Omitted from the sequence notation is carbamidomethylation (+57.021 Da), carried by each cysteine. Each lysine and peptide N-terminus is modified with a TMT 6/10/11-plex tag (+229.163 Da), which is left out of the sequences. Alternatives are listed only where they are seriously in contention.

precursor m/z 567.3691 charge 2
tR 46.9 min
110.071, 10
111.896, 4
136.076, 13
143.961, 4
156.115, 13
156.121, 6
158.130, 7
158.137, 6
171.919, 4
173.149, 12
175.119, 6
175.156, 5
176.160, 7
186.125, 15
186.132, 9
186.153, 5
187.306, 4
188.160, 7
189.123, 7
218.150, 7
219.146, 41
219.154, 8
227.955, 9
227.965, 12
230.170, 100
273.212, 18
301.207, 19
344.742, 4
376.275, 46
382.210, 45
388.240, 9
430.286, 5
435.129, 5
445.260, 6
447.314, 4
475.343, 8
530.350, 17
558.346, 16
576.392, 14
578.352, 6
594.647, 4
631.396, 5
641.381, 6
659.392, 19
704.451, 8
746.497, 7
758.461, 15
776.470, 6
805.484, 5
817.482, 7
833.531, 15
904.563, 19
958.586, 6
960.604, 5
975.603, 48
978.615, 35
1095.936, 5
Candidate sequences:
- ASGLTVK (confidence 99%)
Modifications: only the fixed ones; Calculated mass: 1132.7222 Da; Precursor mass error: +1.3 ppm; Share of listed intensity explained: 42%; Protein: Moesin/ezrin/radixin homolog 1 (yrt, Q9VFU8); Position in protein: 534-540; Protein's organism: Drosophila melanogaster; Stretches of unproven order: none
Peaks accounted for:
110.071, 10 unknown
111.896, 4 unknown
136.076, 13 unknown
143.961, 4 unknown
156.115, 13 unknown
156.121, 6 unknown
158.130, 7 unknown
158.137, 6 unknown
171.919, 4 unknown
173.149, 12 unknown
175.119, 6 unknown
175.156, 5 unknown
176.160, 7 unknown
186.125, 15 unknown
186.132, 9 unknown
186.153, 5 unknown
187.306, 4 unknown
188.160, 7 unknown
189.123, 7 unknown
218.150, 7 unknown
219.146, 41 unknown
219.154, 8 unknown
227.955, 9 unknown
227.965, 12 unknown
230.170, 100 cleaved tag
273.212, 18 a1
301.207, 19 b1
344.742, 4 unknown
376.275, 46 y1
382.210, 45 unknown
388.240, 9 b2
430.286, 5 unknown
435.129, 5 unknown
445.260, 6 b3
447.314, 4 unknown
475.343, 8 y2
530.350, 17 a4
558.346, 16 b4
576.392, 14 y3
578.352, 6 unknown
594.647, 4 unknown
631.396, 5 a5
641.381, 6 b5-H2O
659.392, 19 b5
704.451, 8 unknown
746.497, 7 y5
758.461, 15 b6
776.470, 6 unknown
805.484, 5 unknown
817.482, 7 unknown
833.531, 15 y6
904.563, 19 unknown
958.586, 6 unknown
960.604, 5 unknown
975.603, 48 unknown
978.615, 35 unknown
1095.936, 5 unknown

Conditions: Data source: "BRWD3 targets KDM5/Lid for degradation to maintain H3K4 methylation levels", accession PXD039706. In terms of species, the sample is from Drosophila melanogaster. Sample details: material: embryos; time: 18-24 h after egg laying; extract: anti-HA immunoprecipitation; mixed conditions: BRWD3-HA IP and Oregon-R control IP, 3 replicates each. Digestion was done with trypsin. The peptide ions were fragmented by HCD; the mass spectrometer was Orbitrap Fusion.